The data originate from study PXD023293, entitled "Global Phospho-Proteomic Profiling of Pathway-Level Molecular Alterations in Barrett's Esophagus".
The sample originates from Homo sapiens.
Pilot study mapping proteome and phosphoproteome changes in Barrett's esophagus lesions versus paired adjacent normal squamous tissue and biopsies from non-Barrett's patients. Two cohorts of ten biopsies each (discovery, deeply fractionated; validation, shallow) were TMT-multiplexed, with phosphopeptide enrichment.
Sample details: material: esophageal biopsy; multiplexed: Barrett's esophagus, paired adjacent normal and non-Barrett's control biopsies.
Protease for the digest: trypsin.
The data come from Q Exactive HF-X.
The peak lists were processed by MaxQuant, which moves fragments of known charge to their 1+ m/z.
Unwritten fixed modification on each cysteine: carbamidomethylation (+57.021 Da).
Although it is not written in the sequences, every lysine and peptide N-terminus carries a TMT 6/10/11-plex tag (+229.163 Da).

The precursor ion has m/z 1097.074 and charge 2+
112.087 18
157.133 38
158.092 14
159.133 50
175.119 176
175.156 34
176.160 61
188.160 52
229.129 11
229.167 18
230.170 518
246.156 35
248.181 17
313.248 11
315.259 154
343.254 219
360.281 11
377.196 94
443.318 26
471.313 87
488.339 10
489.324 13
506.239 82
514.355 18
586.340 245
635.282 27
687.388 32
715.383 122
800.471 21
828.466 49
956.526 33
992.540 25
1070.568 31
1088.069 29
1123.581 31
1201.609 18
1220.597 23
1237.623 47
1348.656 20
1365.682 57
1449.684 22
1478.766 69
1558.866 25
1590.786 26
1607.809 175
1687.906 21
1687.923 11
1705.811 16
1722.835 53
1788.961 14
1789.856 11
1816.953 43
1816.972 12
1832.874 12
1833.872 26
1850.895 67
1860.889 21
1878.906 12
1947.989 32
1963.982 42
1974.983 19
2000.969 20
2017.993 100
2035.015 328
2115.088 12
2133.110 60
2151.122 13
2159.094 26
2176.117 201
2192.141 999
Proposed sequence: LQDEIQNMKEEMAR (confidence 99%)
PTMs: only the fixed ones | Calculated mass: 2192.1335 Da | Matched intensity: 56% | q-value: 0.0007 | From protein: Vimentin (VIM, P08670) | Location: 365-378 | Neutral mass: 2192.133 Da | Order taken from the database: none
Fragment matches: imm(R-NH3) at 112.087, y1-NH3+ at 158.092, y1+ at 175.119, y2-NH3+ at 229.129, whole tag at 230.170, y2+ at 246.156, a1+ at 315.259, b1+ at 343.254, y3+ at 377.196, a2+ at 443.318, b2+ at 471.313, y4+ at 506.239, b3+ at 586.340, y5+ at 635.282, a4+ at 687.388, b4+ at 715.383, a5+ at 800.471, b5+ at 828.466, b6+ at 956.526, y6+ at 992.540, b7+ at 1070.568, precursor-H2O++ at 1088.069, y7+ at 1123.581, b8+ at 1201.609, y8-NH3+ at 1220.597, y8+ at 1237.623, y9-NH3+ at 1348.656, y9+ at 1365.682, y10+ at 1478.766, b9+ at 1558.866, y11-NH3+ at 1590.786, y11+ at 1607.809, b10+ at 1687.906, y12-NH3+ at 1705.811, y12+ at 1722.835, a11+ at 1788.961, b11+ at 1816.953, y13-H2O+ at 1832.874, y13-NH3+ at 1833.872, y13+ at 1850.895, b12+ at 1947.989